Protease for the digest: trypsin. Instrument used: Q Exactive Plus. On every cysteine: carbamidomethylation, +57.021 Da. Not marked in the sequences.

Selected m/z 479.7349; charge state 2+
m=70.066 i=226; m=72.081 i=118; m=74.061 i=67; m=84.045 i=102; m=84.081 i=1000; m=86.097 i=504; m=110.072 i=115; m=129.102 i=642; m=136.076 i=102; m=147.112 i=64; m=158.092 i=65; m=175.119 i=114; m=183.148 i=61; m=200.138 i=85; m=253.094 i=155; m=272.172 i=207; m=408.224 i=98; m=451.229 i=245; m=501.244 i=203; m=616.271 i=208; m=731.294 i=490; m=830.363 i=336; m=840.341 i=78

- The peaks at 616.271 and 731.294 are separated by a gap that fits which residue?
  The spacing of 115.023 matches aspartate (D), whose residue mass is 115.027.

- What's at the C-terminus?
  Arginine, i.e. R.

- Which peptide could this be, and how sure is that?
  KVDDYYR 99%

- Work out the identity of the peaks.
  175.119 = y1 +R; 501.244 = y3 +YY; 616.271 = y4 +D; 731.294 = y5 +D; 830.363 = y6 +V; 158.092 = y1-NH3; 72.081 = imm. V; 84.081 = imm. K-NH3; 136.076 = imm. Y

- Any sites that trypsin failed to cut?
  The number of missed sites is 1: after K1.

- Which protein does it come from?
  Ookinete surface protein P25 (PBANKA_0515000, A0A509AH53), residues 170 to 176.